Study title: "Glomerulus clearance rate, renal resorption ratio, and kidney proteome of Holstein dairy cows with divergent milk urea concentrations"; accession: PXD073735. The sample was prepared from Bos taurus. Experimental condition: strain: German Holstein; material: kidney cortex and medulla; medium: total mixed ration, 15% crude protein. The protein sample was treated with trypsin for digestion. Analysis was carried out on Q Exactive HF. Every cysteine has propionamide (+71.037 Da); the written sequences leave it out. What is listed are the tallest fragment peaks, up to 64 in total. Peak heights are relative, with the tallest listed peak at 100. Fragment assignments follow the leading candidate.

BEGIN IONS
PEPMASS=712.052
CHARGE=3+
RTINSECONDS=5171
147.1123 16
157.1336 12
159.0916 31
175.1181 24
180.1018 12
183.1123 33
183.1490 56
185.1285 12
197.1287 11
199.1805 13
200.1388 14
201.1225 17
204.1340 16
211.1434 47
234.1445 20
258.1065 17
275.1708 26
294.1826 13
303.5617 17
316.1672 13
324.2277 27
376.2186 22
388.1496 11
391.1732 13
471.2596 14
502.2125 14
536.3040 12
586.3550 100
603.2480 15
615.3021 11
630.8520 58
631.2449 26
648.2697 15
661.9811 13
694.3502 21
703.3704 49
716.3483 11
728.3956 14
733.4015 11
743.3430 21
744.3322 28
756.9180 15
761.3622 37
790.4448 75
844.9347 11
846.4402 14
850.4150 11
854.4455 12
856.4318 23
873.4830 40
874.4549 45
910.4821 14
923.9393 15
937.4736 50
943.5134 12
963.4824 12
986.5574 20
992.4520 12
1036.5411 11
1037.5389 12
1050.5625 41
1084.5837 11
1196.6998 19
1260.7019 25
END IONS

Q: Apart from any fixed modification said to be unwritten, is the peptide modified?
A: Modified: yes (oxidation on M11).

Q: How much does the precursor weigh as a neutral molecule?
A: 2133.134 Da, where the mass equals 3 times (m/z − 1.00728).

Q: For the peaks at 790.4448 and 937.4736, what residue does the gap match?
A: The interval measures 147.0288 and matches methionine (M) with oxidation, residue mass 147.0354.

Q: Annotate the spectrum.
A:
147.1123  y1
204.1340  y2
275.1708  y3
376.2186  y4
586.3550  y6
790.4448  y8
937.4736  y9
1050.5625  y10
1260.7019  y12
630.8520  y12^2+
258.1065  b2
648.2697  b5
761.3622  b6
874.4549  b7
1084.5837  b9
180.1018  y4-NH3^2+
873.4830  y9-CH4SO
1196.6998  y12-CH4SO
388.1496  b3-NH3
631.2449  b5-NH3
743.3430  b6-H2O
744.3322  b6-NH3
856.4318  b7-H2O
183.1490  internal LP-CO
211.1434  internal LP
324.2277  internal ILP
391.1732  internal FGW
471.2596  internal PLLM(ox)
159.0916  imm. W

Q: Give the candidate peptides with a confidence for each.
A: QEFGWILPLLM(ox)GFPLTAGK
Reliability: confident